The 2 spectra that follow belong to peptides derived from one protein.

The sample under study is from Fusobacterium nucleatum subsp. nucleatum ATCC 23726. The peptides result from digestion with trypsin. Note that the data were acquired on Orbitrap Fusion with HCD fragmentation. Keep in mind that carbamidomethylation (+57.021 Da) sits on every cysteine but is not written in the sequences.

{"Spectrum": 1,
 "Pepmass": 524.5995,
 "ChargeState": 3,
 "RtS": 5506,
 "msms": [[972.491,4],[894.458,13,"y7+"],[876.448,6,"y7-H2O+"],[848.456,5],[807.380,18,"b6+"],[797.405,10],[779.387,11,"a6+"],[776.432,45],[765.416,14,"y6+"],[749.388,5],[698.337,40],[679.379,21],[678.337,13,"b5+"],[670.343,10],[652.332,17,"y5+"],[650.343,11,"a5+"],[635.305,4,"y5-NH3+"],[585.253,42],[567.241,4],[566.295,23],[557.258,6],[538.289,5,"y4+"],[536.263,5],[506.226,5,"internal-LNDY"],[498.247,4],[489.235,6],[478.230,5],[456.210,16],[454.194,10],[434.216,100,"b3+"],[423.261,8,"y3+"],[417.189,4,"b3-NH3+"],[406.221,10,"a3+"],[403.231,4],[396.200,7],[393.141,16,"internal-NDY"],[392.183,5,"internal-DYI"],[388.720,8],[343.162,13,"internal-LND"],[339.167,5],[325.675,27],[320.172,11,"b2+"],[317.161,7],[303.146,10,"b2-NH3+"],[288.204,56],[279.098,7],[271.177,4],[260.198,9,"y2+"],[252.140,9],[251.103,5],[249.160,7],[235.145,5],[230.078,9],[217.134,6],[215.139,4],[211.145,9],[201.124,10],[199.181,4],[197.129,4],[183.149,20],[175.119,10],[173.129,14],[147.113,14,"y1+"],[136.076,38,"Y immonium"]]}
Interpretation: YRNPFELNDYIK [high]

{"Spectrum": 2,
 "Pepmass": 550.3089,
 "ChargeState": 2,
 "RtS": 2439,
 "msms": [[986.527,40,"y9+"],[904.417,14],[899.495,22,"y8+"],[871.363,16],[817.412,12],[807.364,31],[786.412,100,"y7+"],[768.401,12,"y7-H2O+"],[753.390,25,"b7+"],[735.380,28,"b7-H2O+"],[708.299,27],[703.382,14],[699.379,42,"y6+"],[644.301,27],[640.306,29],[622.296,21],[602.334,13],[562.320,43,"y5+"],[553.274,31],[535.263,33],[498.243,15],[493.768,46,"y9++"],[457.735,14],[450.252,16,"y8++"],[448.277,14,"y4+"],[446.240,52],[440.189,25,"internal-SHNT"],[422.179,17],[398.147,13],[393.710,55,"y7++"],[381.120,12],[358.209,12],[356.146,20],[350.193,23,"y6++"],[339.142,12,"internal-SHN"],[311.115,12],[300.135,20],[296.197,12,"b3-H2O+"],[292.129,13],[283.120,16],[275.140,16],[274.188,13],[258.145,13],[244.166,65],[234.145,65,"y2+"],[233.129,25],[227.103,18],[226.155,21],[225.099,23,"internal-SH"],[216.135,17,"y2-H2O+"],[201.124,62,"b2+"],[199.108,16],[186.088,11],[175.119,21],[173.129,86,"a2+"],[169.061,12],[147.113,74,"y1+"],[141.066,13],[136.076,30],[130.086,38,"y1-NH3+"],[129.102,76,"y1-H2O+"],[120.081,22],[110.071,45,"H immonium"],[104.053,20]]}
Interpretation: ISISHNTISK [high]

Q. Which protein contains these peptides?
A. ATPase (HMPREF0397_1994, D5RFK9).

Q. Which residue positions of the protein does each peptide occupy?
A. YRNPFELNDYIK (88-99), ISISHNTISK (276-285).

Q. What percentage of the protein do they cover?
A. 5%, that is 22 of 451 residues.